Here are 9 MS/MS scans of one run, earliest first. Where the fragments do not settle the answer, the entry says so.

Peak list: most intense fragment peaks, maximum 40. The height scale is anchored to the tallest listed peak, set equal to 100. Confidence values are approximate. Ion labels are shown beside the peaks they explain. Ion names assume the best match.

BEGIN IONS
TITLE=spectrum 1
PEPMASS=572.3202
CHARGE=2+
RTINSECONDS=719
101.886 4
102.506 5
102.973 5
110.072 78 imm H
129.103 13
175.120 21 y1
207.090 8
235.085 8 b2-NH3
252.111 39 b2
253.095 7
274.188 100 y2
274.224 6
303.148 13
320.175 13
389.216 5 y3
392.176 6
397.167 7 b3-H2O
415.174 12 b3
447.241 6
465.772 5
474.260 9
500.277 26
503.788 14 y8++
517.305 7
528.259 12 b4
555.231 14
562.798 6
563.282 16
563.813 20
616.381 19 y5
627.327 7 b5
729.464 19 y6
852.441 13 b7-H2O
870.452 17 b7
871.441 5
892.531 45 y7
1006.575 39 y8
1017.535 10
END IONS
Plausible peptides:
  HNYLVKDVR	about even, 50%
  HNYIVKDVR	about even, 50%
These differ only by I and L, which have the same mass.

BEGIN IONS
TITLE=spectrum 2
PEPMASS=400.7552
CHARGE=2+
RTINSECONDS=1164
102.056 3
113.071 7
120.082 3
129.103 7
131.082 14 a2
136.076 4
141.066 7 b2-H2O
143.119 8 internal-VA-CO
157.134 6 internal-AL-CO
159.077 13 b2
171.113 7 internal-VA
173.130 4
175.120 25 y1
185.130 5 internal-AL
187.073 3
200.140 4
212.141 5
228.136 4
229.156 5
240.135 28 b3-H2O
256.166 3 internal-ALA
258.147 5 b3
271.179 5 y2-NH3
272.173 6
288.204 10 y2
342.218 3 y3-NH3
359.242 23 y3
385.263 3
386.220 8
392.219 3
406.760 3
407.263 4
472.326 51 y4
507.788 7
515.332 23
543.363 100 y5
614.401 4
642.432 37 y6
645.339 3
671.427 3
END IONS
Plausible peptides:
  GTVALAIR	almost certain, 99%

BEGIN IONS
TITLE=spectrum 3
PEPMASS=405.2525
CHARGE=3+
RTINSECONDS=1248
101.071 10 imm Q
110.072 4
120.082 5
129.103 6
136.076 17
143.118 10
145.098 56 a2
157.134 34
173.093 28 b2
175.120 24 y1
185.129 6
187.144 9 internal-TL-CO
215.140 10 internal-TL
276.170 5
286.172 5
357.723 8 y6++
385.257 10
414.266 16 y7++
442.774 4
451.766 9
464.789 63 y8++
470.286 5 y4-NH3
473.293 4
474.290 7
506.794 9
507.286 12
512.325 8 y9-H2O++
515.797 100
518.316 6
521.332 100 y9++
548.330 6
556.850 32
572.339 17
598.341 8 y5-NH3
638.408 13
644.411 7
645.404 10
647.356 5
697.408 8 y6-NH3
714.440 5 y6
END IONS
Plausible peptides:
  ATLTLVQVGRR	almost certain, 98%

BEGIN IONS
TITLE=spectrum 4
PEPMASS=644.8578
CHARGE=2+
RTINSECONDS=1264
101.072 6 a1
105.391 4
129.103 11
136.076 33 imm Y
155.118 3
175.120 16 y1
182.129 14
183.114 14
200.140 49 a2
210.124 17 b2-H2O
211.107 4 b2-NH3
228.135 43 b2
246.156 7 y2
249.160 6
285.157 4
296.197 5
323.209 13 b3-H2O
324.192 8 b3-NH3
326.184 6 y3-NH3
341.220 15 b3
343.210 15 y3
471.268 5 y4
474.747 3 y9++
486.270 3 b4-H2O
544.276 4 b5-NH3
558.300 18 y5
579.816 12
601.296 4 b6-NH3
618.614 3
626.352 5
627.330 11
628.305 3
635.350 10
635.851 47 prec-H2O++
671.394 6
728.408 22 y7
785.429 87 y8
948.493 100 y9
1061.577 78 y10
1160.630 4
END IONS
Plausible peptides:
  QVIYGGLSQPAR	almost certain, 99%

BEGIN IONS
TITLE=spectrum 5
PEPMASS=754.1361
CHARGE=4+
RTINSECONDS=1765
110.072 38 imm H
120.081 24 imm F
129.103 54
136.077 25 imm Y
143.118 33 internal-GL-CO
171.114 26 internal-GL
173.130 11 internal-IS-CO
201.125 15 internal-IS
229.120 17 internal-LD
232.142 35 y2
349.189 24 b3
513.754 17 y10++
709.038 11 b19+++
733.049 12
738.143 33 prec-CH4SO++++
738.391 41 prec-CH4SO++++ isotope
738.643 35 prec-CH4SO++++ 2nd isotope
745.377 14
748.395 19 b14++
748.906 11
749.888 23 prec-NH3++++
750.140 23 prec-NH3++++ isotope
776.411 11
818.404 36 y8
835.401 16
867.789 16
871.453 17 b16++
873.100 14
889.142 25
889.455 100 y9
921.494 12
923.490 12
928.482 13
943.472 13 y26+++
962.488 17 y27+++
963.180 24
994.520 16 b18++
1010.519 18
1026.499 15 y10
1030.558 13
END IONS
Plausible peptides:
  KGYPISGLDRVPPDVM(+15.99)VFHAGTALEDGR	highly likely, 90%

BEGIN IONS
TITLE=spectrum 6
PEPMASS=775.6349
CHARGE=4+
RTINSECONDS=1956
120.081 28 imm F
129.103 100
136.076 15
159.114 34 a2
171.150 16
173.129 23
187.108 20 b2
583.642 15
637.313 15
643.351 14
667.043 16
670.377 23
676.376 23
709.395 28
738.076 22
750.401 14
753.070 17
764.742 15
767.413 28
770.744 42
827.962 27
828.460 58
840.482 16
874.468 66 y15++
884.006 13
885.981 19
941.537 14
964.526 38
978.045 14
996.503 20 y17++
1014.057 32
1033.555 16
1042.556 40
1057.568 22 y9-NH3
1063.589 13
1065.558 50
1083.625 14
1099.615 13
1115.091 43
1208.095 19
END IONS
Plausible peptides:
  SVDGEVVSSTFDEPPENHVKVAEMVLER	about even, 60%

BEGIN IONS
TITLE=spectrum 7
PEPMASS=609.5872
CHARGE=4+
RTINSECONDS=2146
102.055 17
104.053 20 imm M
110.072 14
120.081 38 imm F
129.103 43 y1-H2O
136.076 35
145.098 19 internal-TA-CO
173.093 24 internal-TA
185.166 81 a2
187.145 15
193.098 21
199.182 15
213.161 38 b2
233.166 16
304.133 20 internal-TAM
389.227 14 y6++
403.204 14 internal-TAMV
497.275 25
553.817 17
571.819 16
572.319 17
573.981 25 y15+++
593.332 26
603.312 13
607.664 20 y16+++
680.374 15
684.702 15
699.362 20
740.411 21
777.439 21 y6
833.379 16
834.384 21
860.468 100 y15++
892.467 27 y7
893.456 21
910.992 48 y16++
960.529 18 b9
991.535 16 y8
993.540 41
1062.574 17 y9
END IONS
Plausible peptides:
  VLTAMVTPFGKDLAVDFQQARK	highly likely, 90%

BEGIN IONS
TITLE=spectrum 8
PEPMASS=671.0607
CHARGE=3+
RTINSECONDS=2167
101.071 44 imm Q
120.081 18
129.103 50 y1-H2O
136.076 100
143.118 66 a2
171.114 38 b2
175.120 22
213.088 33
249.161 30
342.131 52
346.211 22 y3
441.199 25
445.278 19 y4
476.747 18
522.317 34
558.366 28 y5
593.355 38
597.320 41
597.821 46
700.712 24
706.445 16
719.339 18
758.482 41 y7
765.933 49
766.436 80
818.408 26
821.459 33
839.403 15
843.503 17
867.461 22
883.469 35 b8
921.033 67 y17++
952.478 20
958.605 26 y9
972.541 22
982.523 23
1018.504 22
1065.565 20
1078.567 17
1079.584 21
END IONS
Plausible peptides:
  AVAELRDQVASLSILVAQK	highly likely, 90%

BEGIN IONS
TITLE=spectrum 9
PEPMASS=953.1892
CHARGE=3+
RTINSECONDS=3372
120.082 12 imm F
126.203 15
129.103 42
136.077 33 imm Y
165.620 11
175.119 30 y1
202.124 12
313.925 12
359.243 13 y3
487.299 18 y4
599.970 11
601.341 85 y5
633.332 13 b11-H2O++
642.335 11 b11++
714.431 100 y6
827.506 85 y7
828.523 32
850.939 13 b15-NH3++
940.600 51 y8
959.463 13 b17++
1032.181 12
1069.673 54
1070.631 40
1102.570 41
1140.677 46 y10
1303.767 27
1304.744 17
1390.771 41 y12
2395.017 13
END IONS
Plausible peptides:
  LFKETYEGTITALSYAEILLNQAIR	highly likely, 90%

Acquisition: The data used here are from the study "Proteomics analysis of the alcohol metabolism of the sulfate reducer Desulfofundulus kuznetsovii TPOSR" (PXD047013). Sample from Desulfofundulus sp. TPOSR. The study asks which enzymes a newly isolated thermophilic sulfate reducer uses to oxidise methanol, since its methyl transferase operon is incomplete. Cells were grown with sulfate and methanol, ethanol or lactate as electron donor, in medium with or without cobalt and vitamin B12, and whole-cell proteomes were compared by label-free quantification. Conditions of this sample: strain: TPOSR (DSM 110707); genome: GCF_011393055.1; material: cells; treatment: lactate (20 mM) as electron donor; time: mid-exponential phase. For digestion, trypsin was used. Fragment spectra were generated by HCD and measured on Orbitrap Exploris 480.